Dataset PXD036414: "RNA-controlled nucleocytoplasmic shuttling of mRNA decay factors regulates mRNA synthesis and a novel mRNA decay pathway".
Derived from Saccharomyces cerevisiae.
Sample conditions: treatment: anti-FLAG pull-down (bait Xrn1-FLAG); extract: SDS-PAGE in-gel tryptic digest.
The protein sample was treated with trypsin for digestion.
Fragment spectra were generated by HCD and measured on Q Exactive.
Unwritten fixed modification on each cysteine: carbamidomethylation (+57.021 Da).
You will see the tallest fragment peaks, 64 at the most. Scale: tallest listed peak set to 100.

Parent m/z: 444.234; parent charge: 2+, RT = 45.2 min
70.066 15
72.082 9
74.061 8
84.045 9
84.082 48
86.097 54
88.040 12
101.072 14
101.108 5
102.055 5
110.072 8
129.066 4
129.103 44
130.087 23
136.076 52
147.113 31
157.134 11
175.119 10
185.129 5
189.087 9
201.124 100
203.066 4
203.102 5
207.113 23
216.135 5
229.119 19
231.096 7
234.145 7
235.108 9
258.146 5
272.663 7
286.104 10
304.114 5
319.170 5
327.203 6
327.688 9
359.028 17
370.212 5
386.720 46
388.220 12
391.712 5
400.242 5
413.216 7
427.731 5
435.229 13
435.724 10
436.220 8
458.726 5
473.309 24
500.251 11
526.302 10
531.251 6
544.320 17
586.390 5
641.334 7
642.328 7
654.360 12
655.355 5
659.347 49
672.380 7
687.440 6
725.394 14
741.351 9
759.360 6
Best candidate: DLDRPGSK
ID confidence: 99%
Mods: none; Elemental formula: C36H62N12O14; Calculated mass: 886.4508 Da; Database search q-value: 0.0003; Species: Saccharomyces cerevisiae
Fragment annotation:
  201.124 a2
  86.097 imm L/I
  659.347 y6
  84.082 imm K-NH3
  386.720 y7 2+
  129.103 y1-H2O
  147.113 y1
  130.087 y1-NH3
  229.119 b2
  544.320 y5
  70.066 imm P
  435.229 precursor-H2O 2+
  88.040 a1
  388.220 y4
  500.251 b4
  435.724 precursor-NH3 2+
  741.351 b7
  272.663 y5 2+
  642.328 y6-NH3
  641.334 y6-H2O
  234.145 y2
  216.135 y2-H2O
  101.108 imm K
  370.212 y4-H2O